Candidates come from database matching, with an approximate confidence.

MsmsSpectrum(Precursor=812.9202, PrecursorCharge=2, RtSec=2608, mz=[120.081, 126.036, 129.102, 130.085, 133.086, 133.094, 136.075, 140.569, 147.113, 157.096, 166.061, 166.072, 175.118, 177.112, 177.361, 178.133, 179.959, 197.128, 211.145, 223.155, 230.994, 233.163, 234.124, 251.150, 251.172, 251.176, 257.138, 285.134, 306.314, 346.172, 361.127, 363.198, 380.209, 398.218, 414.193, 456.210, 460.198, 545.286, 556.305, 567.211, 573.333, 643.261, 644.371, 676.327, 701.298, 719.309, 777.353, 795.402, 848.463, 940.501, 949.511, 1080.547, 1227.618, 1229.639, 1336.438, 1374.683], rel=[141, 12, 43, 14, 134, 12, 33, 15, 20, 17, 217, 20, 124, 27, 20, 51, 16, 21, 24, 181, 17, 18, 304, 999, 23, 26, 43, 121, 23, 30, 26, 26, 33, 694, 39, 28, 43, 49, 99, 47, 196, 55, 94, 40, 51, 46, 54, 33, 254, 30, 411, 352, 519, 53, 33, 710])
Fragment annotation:
- Imm-F, 120.081
- y1+, 175.118
- internal-PL, 211.145
- a2+, 223.155
- b2+, 251.150
- internal-HF-CO, 257.138
- internal-HF, 285.134
- y3-NH3+, 346.172
- y3+, 363.198
- b3-H2O+, 380.209
- b3+, 398.218
- b4+, 545.286
- y5-NH3+, 556.305
- y5+, 573.333
- y6+, 644.371
- b5+, 676.327
- y8+, 848.463
- y9+, 949.511
- y10+, 1080.547
- y11+, 1227.618
- y12+, 1374.683
Hits:
1. LHFFMTGFAPLTSR (confident, 99%)
Precursor error: +1.6 ppm | Matched intensity: 76% | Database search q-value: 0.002 | Neutral mass: 1623.826 Da | Stretches of unproven order: L1-H2, G7-F8, P10-L11, T12-S13

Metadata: Metaproteomic study of seawater exoproteins (viral concentrates, 10 kDa to 0.2 µm) collected from the deep chlorophyll maximum (75 m), the upper mesopelagic (200 m) and the bathypelagic (3000 m) layers at one open-ocean station. It asks how viral and microbial extracellular proteins and their metabolic functions change with depth. Duplicate samples come from the chlorophyll maximum and single samples from each deeper layer. The sample: organism: marine metagenome; material: seawater viral concentrate; extract: exoproteins 10 kDa to 0.2 µm, TCA/acetone precipitated. Digest: trypsin. Instrument = Q Exactive; fragmentation = HCD.